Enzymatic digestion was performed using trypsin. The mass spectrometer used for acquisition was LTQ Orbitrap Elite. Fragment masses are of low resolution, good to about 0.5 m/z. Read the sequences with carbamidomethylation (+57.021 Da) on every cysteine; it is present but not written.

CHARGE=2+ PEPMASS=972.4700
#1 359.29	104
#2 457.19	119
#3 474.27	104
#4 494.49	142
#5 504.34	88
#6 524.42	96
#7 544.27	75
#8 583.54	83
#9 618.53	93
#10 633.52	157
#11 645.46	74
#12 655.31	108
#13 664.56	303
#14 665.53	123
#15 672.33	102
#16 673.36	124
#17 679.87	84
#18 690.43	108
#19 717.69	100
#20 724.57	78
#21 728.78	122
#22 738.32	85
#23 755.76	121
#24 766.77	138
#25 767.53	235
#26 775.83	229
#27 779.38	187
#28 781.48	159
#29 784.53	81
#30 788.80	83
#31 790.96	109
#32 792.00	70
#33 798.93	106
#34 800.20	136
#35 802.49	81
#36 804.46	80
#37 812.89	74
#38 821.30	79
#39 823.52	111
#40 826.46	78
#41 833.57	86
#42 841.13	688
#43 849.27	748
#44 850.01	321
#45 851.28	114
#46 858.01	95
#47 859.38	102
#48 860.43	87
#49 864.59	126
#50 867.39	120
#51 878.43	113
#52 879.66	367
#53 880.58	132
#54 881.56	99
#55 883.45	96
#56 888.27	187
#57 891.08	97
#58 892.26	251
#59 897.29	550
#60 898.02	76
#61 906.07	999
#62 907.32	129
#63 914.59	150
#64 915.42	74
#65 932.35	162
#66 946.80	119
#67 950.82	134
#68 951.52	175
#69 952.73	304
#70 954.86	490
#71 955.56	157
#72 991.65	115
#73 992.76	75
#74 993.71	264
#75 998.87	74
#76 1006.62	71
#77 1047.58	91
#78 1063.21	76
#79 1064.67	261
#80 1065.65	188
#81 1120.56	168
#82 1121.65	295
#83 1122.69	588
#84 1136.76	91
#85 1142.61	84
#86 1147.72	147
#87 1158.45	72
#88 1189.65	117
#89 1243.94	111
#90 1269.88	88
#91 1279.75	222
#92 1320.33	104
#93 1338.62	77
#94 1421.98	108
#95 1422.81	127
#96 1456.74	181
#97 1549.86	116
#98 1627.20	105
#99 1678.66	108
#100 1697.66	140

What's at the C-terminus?
K, lysine.

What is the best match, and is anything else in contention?
MDFVMKQALGGATKDM[Oxidation]GK (almost certain)

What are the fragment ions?
724.57 is a6; 823.52 is y8; 880.58 is y9 or b7; 898.02 is y17-H2O++; 951.52 is b8; 993.71 is y10; 1047.58 is b9-NH3 or y11-NH3; 1064.67 is y11 or b9; 1121.65 is b10

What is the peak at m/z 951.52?
The annotation at m/z 951.52 is b8, which stands for the first 8 residues (MDFVMKQA), charge 1+.

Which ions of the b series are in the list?
b8 and b10.